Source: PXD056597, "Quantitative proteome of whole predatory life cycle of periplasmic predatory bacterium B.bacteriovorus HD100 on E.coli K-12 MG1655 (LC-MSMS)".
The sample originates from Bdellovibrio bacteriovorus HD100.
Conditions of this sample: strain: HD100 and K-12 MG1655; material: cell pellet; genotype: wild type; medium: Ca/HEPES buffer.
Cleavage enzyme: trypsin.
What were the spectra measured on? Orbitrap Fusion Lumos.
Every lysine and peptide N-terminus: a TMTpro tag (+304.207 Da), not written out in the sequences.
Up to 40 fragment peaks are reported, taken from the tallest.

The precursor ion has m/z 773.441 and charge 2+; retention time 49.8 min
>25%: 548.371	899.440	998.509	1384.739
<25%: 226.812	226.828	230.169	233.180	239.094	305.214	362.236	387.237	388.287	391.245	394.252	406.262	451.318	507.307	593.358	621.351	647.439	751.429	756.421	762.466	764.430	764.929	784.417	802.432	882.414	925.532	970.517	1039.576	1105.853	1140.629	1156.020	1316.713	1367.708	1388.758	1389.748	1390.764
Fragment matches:
451.32  y1
548.37  y2
647.44  y3
762.47  y4
925.53  y5
1039.58  y6
1140.63  y7
406.26  b1
507.31  b2
621.35  b3
784.42  b4
899.44  b5
998.51  b6
882.41  b5-17
593.36  a3
756.42  a4
970.52  a6
764.43  precursor-18^2
764.93  precursor-17^2
305.21  tag ion
Suggested sequence: TTNYDVPK, probability 99%
Modified residues: only the fixed ones | Formula: C57[13C]14H114N12[15N]4O21 | Backbone bonds with an ion: 7 of 7 | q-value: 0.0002 | Organism: Bdellovibrio bacteriovorus | Measured neutral mass: 1544.867 Da